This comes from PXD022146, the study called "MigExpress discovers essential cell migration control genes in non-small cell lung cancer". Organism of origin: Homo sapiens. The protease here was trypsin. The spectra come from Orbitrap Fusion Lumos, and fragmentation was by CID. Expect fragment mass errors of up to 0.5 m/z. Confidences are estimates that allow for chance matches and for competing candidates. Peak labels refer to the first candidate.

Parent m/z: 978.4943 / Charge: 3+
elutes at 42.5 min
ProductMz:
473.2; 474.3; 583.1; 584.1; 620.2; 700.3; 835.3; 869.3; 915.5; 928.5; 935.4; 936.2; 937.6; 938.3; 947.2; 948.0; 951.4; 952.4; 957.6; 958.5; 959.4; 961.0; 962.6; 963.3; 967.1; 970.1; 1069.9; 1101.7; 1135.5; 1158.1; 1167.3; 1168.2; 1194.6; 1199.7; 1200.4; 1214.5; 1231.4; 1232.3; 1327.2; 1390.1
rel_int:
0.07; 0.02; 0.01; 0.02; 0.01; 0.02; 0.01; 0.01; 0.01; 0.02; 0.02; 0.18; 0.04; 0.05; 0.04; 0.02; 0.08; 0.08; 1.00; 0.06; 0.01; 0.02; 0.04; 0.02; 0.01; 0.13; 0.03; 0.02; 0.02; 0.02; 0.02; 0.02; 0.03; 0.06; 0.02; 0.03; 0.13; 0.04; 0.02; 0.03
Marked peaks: 473.2 (y2+) | 1214.5 (b8+) | 1167.3 (b17++) | 1231.4 (b18++) | 951.4 (b14-NH3++) | 474.3 (y2+ 13C)
Top hit: [+229.1629]-NYISQYSEIAIQMM[+15.9949]M[+15.9949]HMQPK[+229.1629]
Estimated confidence: 0.35
Other contenders: [+229.1629]-NYISQYSEIAIQM[+15.9949]MM[+15.9949]HMQPK[+229.1629] (0.30); [+229.1629]-NYISQYSEIAIQM[+15.9949]M[+15.9949]MHMQPK[+229.1629] (0.15); something else (0.20)
Too few site-determining ions to place the modification firmly.